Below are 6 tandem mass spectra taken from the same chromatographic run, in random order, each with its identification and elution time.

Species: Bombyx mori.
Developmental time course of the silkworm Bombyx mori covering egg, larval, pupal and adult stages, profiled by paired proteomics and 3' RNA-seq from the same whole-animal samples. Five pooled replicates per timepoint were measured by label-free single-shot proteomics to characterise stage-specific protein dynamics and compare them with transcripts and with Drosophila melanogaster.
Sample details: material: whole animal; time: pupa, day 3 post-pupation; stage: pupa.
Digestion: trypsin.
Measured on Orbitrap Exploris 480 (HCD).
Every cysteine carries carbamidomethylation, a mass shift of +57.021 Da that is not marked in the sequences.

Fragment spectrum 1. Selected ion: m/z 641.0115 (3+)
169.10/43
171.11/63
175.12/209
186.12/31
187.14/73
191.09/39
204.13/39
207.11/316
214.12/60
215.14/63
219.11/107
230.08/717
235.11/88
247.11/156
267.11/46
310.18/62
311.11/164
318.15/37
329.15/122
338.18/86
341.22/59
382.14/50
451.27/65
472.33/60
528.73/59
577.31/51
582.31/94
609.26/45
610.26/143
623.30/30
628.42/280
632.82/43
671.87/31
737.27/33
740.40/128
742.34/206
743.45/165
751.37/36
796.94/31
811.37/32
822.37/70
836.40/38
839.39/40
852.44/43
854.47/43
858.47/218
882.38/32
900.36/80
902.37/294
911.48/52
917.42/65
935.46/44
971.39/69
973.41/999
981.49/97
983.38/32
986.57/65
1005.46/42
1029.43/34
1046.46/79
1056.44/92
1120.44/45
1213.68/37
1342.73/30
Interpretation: VNDIHENIKDN[Deamidated]GVLIAR
Reliability: 99%
Ions assigned: 175.12 [y1 +R], 472.33 [y4 +LIA], 628.42 [y6 +GV], 743.45 [y7 +N[Deamidated]], 858.47 [y8 +D], 986.57 [y9 +K], 1213.68 [y11 +NI], 1342.73 [y12 +E], 671.87 [y12^2+], 740.40 [y13^2+ +H], 796.94 [y14^2+ +I], 911.48 [y16^2+ +ND], 214.12 [b2 +VN], 329.15 [b3 +D], 822.37 [b7], 935.46 [b8 +I], 186.12 [a2]
RT: 58.1 min

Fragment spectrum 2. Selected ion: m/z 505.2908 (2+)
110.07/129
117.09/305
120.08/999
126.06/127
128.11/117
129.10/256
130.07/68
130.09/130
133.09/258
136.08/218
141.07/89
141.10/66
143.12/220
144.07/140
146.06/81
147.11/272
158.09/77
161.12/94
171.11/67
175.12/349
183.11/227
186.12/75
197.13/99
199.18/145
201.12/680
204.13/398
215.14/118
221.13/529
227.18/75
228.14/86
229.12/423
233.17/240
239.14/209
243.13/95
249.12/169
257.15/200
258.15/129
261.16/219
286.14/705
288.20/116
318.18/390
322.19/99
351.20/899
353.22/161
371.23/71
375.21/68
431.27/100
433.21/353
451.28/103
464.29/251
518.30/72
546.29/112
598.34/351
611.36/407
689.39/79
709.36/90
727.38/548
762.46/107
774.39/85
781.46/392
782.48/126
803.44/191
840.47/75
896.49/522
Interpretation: IDGIFIFGK
Reliability: 99%
Ions assigned: 147.11 [y1 +K], 204.13 [y2 +G], 351.20 [y3 +F], 464.29 [y4 +I], 611.36 [y5 +F], 781.46 [y7 +GI], 896.49 [y8 +D], 229.12 [b2 +ID], 286.14 [b3 +G], 546.29 [b5 +IF], 129.10 [y1-18], 130.09 [y1-17], 186.12 [y2-18], 201.12 [a2], 258.15 [a3], 518.30 [a5], 143.12 [internal-GI-28], 171.11 [internal-GI], 233.17 [internal-IF-28], 261.16 [internal-IF], 318.18 [internal-GIF], 431.27 [internal-GIFI], 433.21 [internal-DGIF], 120.08 [F immonium]
RT: 104.6 min

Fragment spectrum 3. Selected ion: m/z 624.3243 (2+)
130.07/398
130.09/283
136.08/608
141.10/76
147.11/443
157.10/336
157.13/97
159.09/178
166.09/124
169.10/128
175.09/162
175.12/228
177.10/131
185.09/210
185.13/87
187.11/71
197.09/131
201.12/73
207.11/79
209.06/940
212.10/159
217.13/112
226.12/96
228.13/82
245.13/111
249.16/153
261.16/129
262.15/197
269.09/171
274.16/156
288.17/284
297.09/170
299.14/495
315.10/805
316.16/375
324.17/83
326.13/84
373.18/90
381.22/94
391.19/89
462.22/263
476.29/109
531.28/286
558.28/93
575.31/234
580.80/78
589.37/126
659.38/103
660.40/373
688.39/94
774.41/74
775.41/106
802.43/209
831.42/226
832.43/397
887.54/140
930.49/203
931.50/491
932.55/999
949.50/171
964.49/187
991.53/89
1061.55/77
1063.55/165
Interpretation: SPNFNIIAEDK
Reliability: 90%
Ions assigned: 147.11 [y1 +K], 391.19 [y3 +ED], 462.22 [y4 +A], 575.31 [y5 +I], 688.39 [y6 +I], 802.43 [y7 +N], 949.50 [y8 +F], 1063.55 [y9 +N], 580.80 [y10^2+ +P], 185.09 [b2 +SP], 299.14 [b3 +N], 130.09 [y1-17], 373.18 [y3-18], 558.28 [y5-17], 931.50 [y8-18], 157.10 [a2]
RT: 72.9 min

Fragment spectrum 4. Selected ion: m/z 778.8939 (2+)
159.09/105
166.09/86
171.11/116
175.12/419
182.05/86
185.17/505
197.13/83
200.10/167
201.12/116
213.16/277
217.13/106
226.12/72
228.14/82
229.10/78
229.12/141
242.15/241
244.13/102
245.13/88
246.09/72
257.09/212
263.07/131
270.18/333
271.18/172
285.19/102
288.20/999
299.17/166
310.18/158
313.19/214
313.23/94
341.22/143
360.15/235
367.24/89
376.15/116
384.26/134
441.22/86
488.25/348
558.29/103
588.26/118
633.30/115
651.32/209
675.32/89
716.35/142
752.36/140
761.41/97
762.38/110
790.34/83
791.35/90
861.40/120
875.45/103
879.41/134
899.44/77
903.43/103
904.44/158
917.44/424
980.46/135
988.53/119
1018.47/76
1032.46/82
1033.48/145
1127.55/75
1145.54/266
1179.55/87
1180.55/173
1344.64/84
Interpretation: VLGAAPMPFDKYTF
Reliability: 99%
Ions assigned: 166.09 [y1 +F], 558.29 [y4 +KYT], 917.44 [y7 +PFD], 1145.54 [y9 +PM], 1344.64 [y12 +GAA], 213.16 [b2 +VL], 270.18 [b3 +G], 341.22 [b4 +A], 899.44 [y7-18], 185.17 [a2], 313.23 [a4], 200.10 [internal-GAA], 242.15 [internal-LGA], 313.19 [internal-LGAA], 360.15 [internal-PFD], 488.25 [internal-PFDK], 651.32 [internal-PFDKY], 716.35 [internal-PMPFDK], 752.36 [internal-PFDKYT]
RT: 106.5 min

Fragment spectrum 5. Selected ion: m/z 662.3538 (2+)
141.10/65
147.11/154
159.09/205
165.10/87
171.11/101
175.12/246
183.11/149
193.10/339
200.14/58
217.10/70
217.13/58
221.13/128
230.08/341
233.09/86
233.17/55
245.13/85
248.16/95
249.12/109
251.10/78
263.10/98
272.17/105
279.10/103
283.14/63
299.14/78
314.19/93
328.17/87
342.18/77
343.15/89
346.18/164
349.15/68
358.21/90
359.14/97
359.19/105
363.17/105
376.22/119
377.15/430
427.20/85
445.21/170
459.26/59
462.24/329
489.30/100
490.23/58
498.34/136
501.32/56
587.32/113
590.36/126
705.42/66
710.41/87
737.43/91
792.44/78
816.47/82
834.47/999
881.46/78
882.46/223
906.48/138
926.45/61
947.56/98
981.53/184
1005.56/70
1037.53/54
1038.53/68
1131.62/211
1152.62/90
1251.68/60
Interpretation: FN[Deamidated]NIPFTIQTK
Reliability: 98%
Ions assigned: 147.11 [y1 +K], 248.16 [y2 +T], 376.22 [y3 +Q], 489.30 [y4 +I], 590.36 [y5 +T], 737.43 [y6 +F], 834.47 [y7 +P], 947.56 [y8 +I], 263.10 [b2 +FN[Deamidated]], 377.15 [b3 +N], 358.21 [y3-18], 359.19 [y3-17], 816.47 [y7-18], 359.14 [b3-18], 349.15 [a3], 459.26 [internal-IPFT], 587.32 [internal-PFTIQ]
RT: 90.8 min

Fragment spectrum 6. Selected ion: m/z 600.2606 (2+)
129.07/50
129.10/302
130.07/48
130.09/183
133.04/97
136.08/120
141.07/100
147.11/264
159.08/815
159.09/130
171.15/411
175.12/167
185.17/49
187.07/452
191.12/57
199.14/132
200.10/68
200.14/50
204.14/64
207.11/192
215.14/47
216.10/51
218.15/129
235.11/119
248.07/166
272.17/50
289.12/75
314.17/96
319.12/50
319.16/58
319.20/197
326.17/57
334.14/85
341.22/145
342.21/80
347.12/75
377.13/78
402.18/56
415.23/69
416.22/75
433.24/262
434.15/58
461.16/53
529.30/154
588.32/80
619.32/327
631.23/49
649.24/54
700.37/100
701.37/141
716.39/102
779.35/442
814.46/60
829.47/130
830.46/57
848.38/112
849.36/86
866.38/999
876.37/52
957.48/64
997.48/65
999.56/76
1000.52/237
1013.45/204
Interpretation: DAFSCWNTAK
Reliability: 99%
Ions assigned: 147.11 [y1 +K], 218.15 [y2 +A], 319.20 [y3 +T], 433.24 [y4 +N], 619.32 [y5 +W], 779.35 [y6 +C], 866.38 [y7 +S], 1013.45 [y8 +F], 187.07 [b2 +DA], 334.14 [b3 +F], 129.10 [y1-18], 130.09 [y1-17], 415.23 [y4-18], 416.22 [y4-17], 848.38 [y7-18], 849.36 [y7-17], 159.08 [a2], 207.11 [internal-FS-28], 216.10 [internal-NT], 235.11 [internal-FS], 248.07 [internal-SC], 319.12 [internal-CW-28], 347.12 [internal-CW], 402.18 [internal-WNT], 434.15 [internal-SCW], 461.16 [internal-CWN], 133.04 [C(cam) immonium], 159.09 [W immonium]
RT: 63.9 min